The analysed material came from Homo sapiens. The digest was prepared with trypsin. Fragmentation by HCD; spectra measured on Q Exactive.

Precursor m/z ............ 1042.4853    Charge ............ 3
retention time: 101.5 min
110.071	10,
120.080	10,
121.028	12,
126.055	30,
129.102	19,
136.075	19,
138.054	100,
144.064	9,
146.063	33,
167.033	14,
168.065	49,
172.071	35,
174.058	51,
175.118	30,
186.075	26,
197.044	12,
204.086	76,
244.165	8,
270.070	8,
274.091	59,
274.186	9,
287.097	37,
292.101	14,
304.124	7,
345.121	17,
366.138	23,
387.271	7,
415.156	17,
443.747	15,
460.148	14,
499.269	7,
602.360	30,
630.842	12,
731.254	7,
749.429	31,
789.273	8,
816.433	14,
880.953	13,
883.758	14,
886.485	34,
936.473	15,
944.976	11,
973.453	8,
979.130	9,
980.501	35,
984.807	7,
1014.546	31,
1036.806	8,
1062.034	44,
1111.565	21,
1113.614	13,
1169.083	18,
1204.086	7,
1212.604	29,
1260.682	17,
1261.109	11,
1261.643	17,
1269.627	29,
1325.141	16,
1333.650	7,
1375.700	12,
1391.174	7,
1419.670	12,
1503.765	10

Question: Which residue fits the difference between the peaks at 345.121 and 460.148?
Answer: The interval measures 115.027 and matches aspartate (D), residue mass 115.027.

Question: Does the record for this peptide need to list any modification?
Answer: Yes. Mods: an acetaldehyde adduct on the N-terminus and oxidation on M1.

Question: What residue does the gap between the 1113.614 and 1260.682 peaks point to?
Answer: Measured gap 147.068 versus residue mass 147.068: a match to phenylalanine (F).

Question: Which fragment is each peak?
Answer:
immonium H 110.071
immonium F 120.080
immonium Y 136.075
a1 146.063
internal NG 172.071
b1 174.058
y1 175.118
y2 274.186
internal NGD 287.097
b3 345.121
y3 387.271
internal NGDQ 415.156
y7^2 443.747
b4 460.148
y5 602.360
y10^2 630.842
y6 749.429
b7 789.273
y13^2 816.433
y14^2 880.953
y7 886.485
y15-17^2 936.473
y15^2 944.976
y16^2 980.501
y8 1014.546
prec-17^3 1036.806
y17^2 1062.034
y18^2 1111.565
y9 1113.614
y19^2 1169.083
y20-17^2 1204.086
y20^2 1212.604
y10 1260.682
y21-17^2 1261.109
y21^2 1269.627
y22-17^2 1325.141
y22^2 1333.650
y11 1375.700
y24^2 1419.670
y12 1503.765

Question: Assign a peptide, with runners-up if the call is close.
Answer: [Delta:H(2)C(2)]-M[Oxidation]NGDQNSDVYAQEKQDFVQHFSQIVR
Assignment confidence: fairly confident, 90%